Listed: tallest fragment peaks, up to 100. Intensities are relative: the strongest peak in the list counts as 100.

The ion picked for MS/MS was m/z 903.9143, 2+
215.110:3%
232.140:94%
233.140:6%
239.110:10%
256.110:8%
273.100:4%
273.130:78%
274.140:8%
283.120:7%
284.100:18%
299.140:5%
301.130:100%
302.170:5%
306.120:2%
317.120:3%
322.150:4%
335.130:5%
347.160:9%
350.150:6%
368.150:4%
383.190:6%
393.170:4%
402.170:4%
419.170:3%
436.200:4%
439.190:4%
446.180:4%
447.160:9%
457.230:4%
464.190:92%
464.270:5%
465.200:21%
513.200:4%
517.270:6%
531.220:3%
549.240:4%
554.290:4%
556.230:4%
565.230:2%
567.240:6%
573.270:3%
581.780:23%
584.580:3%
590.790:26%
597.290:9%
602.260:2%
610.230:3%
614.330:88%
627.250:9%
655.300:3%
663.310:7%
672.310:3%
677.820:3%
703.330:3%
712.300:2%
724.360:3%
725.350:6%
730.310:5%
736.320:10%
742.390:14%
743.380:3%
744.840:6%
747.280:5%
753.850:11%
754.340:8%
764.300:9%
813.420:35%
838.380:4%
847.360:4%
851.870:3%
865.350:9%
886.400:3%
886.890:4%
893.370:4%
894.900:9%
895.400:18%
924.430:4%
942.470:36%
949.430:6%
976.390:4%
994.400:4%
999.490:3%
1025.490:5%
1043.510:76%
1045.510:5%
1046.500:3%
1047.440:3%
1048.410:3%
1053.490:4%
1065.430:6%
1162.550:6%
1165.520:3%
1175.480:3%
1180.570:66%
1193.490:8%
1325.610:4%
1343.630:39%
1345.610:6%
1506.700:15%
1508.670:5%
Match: NWYYHTEAQPGLDGR 0.99
Chemical formula: C81H111N23O25; Bonds covered: 10 of 14; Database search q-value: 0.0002; Protein: Choline dehydrogenase, mitochondrial (Chdh, Q6UPE0); Location: 109-123; Residues whose order the peaks leave open: N1-W2, G11-D13, G14-R15
Peak labels: 301.130 b2, 232.140 y2, 464.190 b3, 614.330 y6, 273.130 a2, 1043.510 y10, 1180.570 y11, 1343.630 y12, 942.470 y9, 813.420 y8, 590.790 y11++, 581.780 y11-H2O++, 895.400 precursor-NH3++, 284.100 b2-NH3, 1506.700 y13, 742.390 y7, 753.850 y13++, 736.320 a5, 764.300 b5, 447.160 b3-NH3, 894.900 precursor-H2O++, 865.350 b6, 597.290 y6-NH3, 627.250 b4, 1193.490 b9, 663.310 y12-H2O++, 283.120 b2-H2O, 350.150 internal WY, 725.350 y7-NH3, 1162.550 y11-H2O, 1065.430 b8, 517.270 y5, 744.840 y13-H2O++, 383.190 internal PGLD, 747.280 b5-NH3, 1025.490 y10-H2O, 994.400 b7, 838.380 y14-NH3++, 847.360 b6-H2O, 1325.610 y12-H2O, 439.190 internal HTEA, 436.200 a3, 446.180 b3-H2O, 976.390 b7-H2O, 1175.480 b9-H2O, 215.110 y2-NH3, 724.360 y7-H2O, 672.310 y12++, 531.220 internal YHTE, 610.230 b4-NH3, 1048.410 b8-NH3, 1047.440 b8-H2O

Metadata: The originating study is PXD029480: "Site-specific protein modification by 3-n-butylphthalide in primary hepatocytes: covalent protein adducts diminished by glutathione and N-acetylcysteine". Biological source: Rattus norvegicus. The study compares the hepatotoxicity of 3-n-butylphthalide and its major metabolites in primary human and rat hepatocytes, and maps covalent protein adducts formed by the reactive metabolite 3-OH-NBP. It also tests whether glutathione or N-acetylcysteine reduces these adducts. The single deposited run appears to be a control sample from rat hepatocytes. The digest was prepared with trypsin. Analysis was carried out on Q Exactive HF-X.